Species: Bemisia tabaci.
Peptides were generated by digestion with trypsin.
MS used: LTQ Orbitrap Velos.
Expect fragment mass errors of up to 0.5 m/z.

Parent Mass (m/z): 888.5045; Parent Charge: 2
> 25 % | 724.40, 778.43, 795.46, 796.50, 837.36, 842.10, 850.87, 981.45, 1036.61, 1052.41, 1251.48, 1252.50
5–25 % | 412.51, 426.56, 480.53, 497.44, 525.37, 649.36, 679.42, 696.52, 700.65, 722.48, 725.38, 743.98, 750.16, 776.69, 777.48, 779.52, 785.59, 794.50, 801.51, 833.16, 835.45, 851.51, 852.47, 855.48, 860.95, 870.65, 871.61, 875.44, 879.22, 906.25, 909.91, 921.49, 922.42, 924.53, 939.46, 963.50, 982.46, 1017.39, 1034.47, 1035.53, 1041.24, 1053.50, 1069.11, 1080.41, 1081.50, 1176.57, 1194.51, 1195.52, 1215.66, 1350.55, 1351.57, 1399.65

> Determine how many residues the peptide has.
Length: 19 residues.

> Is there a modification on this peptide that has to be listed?
None.

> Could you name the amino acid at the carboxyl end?
Residue: glycine (G).

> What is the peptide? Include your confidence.
LALGAVGNVGSLPHISTLG (very high, 99%)

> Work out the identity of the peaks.
b6 = 525.37, b8-NH3 = 679.42, b8 = 696.52, y7 = 724.40, y7 13C = 725.38, b16++ = 743.98, b9-H2O = 777.48, b9-NH3 = 778.43, b9-NH3 13C = 779.52, b17++ = 794.50, b9 = 795.46, b10-NH3 = 835.45, y8 = 837.36, p-H2O++ = 879.22, b11-H2O = 921.49, b11-NH3 = 922.42, y9 = 924.53, b11 = 939.46, y10-H2O = 963.50, y10 = 981.45, y10 13C = 982.46, b12-H2O = 1034.47, b12-NH3 = 1035.53, b12 = 1052.41, b12 13C = 1053.50, y11 = 1080.41, y11 13C = 1081.50, y12-H2O = 1176.57, y12 = 1194.51, y12 13C = 1195.52, y13 = 1251.48, y13 13C = 1252.50, y14 = 1350.55, y14 13C = 1351.57, b15 = 1399.65

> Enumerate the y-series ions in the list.
y7, y8, y9, y10, y11, y12, y13 and y14.

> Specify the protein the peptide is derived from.
Uncharacterized protein (BEMITA_LOCUS8091, A0A9P0AEW0), residues 424 to 442.

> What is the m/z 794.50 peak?
The peak at m/z 794.50 comes from b17++, that is, the first 17 residues (LALGAVGNVGSLPHIST), charge 2+.